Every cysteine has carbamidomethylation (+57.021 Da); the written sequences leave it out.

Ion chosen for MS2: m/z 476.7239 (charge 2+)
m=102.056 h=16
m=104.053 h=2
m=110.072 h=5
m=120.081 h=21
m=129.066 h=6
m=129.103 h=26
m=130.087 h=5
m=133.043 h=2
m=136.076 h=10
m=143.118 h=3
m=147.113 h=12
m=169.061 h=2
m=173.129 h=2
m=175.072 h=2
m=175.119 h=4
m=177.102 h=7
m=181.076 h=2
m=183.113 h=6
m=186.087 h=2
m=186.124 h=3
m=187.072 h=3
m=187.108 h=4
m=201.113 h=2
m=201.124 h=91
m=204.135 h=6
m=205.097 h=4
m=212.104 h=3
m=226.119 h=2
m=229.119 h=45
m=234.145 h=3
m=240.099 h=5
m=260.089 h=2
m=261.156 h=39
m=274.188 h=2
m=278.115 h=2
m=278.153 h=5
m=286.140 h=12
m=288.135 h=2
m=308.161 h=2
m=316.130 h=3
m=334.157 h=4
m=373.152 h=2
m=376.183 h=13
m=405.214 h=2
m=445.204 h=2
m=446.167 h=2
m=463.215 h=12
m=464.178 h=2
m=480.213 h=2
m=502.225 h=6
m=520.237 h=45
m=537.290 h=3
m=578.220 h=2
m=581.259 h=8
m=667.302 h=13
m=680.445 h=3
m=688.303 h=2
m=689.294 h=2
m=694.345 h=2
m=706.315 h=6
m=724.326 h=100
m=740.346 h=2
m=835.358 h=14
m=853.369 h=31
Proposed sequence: VEGFSNGDK (toss-up); alternatively EVGFSNGDK (long shot)
Observed mass: 951.433 Da
Fragment matches (first sequence):
m=102.056 h=16 [imm E]
m=104.053 h=2 [unassigned]
m=110.072 h=5 [unassigned]
m=120.081 h=21 [imm F]
m=129.066 h=6 [unassigned]
m=129.103 h=26 [y1-H2O]
m=130.087 h=5 [y1-NH3]
m=133.043 h=2 [unassigned]
m=136.076 h=10 [unassigned]
m=143.118 h=3 [unassigned]
m=147.113 h=12 [y1]
m=169.061 h=2 [internal-EG-H2O]
m=173.129 h=2 [unassigned]
m=175.072 h=2 [unassigned]
m=175.119 h=4 [unassigned]
m=177.102 h=7 [internal-GF-CO]
m=181.076 h=2 [unassigned]
m=183.113 h=6 [unassigned]
m=186.087 h=2 [unassigned]
m=186.124 h=3 [unassigned]
m=187.072 h=3 [internal-EG]
m=187.108 h=4 [unassigned]
m=201.113 h=2 [unassigned]
m=201.124 h=91 [a2]
m=204.135 h=6 [unassigned]
m=205.097 h=4 [internal-GF]
m=212.104 h=3 [unassigned]
m=226.119 h=2 [unassigned]
m=229.119 h=45 [b2]
m=234.145 h=3 [unassigned]
m=240.099 h=5 [unassigned]
m=260.089 h=2 [unassigned]
m=261.156 h=39 [unassigned]
m=274.188 h=2 [unassigned]
m=278.115 h=2 [unassigned]
m=278.153 h=5 [unassigned]
m=286.140 h=12 [b3]
m=288.135 h=2 [unassigned]
m=308.161 h=2 [unassigned]
m=316.130 h=3 [unassigned]
m=334.157 h=4 [y6(2+)]
m=373.152 h=2 [unassigned]
m=376.183 h=13 [unassigned]
m=405.214 h=2 [unassigned]
m=445.204 h=2 [unassigned]
m=446.167 h=2 [unassigned]
m=463.215 h=12 [unassigned]
m=464.178 h=2 [unassigned]
m=480.213 h=2 [unassigned]
m=502.225 h=6 [b5-H2O]
m=520.237 h=45 [b5]
m=537.290 h=3 [unassigned]
m=578.220 h=2 [unassigned]
m=581.259 h=8 [unassigned]
m=667.302 h=13 [y6]
m=680.445 h=3 [unassigned]
m=688.303 h=2 [unassigned]
m=689.294 h=2 [unassigned]
m=694.345 h=2 [unassigned]
m=706.315 h=6 [y7-H2O]
m=724.326 h=100 [y7]
m=740.346 h=2 [unassigned]
m=835.358 h=14 [y8-H2O]
m=853.369 h=31 [y8]

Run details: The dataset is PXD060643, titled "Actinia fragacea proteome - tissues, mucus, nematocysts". The analysed material came from Actinia fragacea. Sample details: extract: SDT buffer protein extract, trypsin digest. The protease used was trypsin. MS2 spectra: HCD, acquired on Q Exactive HF.